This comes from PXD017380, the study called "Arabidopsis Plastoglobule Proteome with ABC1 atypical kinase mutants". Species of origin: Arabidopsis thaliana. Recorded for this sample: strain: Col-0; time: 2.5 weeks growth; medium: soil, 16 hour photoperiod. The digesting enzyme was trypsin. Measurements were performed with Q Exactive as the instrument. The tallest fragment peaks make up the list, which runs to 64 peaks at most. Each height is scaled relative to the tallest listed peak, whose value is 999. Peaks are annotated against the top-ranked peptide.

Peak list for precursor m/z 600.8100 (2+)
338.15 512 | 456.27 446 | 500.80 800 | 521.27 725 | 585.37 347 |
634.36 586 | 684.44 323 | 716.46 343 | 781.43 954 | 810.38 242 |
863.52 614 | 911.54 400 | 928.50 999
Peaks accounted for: 521.27 y4; 634.36 y5 +I; 781.43 y6 +F; 928.50 y7 +F
Call: GSQFFIC(cam)TIK (prob. 90%)
Molecular formula: C55H85N13O15S
Calculated monoisotopic mass: 1199.6009 Da
Bonds covered: 4 of 9
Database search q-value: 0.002
Cleavage: one end was not made by the enzyme
Order not shown by the fragments: G1-Q3, C7-K10